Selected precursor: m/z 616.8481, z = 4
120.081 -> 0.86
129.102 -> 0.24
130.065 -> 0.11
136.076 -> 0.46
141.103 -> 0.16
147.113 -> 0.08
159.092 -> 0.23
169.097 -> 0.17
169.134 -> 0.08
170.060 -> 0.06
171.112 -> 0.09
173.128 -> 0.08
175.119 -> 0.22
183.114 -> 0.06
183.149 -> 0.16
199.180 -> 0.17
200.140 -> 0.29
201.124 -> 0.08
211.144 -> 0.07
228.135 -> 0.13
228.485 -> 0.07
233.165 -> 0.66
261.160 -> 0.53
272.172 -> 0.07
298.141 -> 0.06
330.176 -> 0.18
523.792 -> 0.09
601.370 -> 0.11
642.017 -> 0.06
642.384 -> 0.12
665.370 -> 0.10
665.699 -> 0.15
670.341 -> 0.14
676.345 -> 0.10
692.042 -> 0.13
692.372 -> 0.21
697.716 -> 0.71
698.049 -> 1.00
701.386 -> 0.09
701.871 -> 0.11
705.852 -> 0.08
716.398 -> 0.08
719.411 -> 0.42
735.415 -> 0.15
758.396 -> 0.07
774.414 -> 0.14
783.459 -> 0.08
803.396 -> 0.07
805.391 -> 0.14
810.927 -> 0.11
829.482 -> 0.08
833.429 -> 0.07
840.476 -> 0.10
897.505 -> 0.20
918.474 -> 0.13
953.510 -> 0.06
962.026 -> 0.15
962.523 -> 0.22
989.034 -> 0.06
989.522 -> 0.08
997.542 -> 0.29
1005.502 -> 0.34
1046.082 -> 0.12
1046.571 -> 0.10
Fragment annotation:
y1+	175.12
y5+	601.37
y6+	716.40
y7+	829.48
y12++	719.41
y13++	783.46
y14++	840.48
y15++	897.51
y16++	962.03
y17++	997.54
y17+++	665.37
y18++	1046.08
y18+++	697.72
y19+++	735.42
b2+	261.16
y16-NH3++	953.51
y17-NH3++	989.03
a2+	233.17
int. PA-CO	141.10
int. PA	169.10
int. LP-CO	183.15
int. QV-CO	200.14
int. LP	211.14
int. QV	228.14
int. PAE	298.14
F immonium	120.08
y17+++ isotope	665.70
y18+++ isotope	698.05
y16++ isotope	962.52
First choice: FLLPAENNKPQRQVLDEALLR, 99%
Formula: C110H182N32O32 | Mass error: +1.4 ppm | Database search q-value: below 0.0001 | Protein: Mitochondrial mRNA pseudouridine synthase RPUSD3 (RPUSD3, Q6P087) | Location: 276-296 | Species: Homo sapiens | Observed mass: 2463.363 Da | Order not shown by the fragments: F1-L2, P10-V14, E17-L20

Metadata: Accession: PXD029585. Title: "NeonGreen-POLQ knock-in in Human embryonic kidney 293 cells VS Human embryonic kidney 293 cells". This sample is of Homo sapiens origin. Conditions of this sample: strain: HEK-293T; material: nuclear extract; extract: mNeonGreen-Trap immunoprecipitation. Digestion of the proteins employed trypsin. Setup: Orbitrap Exploris 480, HCD.